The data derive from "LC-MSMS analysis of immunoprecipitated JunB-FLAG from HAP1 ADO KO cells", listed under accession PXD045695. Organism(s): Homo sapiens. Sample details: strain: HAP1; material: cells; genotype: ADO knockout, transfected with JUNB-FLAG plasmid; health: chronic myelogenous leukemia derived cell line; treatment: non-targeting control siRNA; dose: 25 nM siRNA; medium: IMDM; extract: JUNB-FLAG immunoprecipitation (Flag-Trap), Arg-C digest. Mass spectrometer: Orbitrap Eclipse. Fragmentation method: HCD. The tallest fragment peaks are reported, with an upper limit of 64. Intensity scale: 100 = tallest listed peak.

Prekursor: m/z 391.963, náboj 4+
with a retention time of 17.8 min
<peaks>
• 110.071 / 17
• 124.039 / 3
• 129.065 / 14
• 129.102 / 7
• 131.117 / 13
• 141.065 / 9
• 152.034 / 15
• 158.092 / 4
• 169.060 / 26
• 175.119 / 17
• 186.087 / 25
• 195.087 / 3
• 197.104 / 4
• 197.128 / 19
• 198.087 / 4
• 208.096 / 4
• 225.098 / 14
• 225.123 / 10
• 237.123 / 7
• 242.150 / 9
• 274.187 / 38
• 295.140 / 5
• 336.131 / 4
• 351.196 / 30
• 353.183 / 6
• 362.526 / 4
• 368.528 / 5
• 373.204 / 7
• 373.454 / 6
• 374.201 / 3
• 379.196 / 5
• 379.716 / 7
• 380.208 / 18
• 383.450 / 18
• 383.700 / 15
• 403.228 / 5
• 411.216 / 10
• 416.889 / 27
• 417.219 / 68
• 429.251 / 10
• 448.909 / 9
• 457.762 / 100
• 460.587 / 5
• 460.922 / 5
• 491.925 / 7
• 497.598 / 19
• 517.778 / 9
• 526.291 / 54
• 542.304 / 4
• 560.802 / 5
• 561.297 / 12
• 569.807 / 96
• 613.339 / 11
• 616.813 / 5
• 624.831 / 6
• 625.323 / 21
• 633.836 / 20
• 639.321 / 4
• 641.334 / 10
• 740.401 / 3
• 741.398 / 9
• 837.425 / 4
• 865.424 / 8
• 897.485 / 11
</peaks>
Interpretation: GQLQSHGVQAREVR
Probability: 0.99
Runners-up: n/a
Matched intensity: 63%
Bond coverage: 10 of 13
Precursor neutral mass: 1563.823 Da
Assignments:
imm H 110.07
a2 158.09
b2-NH3 169.06
y1 175.12
b2 186.09
int. HG 195.09
int. SH-CO 197.10
int. SH 225.10
int. QL 242.15
y2 274.19
y9 3+ 351.20
y6 2+ 379.72
y10 3+ 380.21
y3 403.23
y7 2+ 429.25
y8 2+ 457.76
y12 3+ 460.59
y12 3+ isotope 460.92
y9-NH3 2+ 517.78
y9 2+ 526.29
y4-NH3 542.30
y10-H2O 2+ 560.80
y10-NH3 2+ 561.30
y10 2+ 569.81
y5-NH3 613.34
y11-H2O 2+ 624.83
y11-NH3 2+ 625.32
y11 2+ 633.84
y6-NH3 741.40
y8-NH3 897.49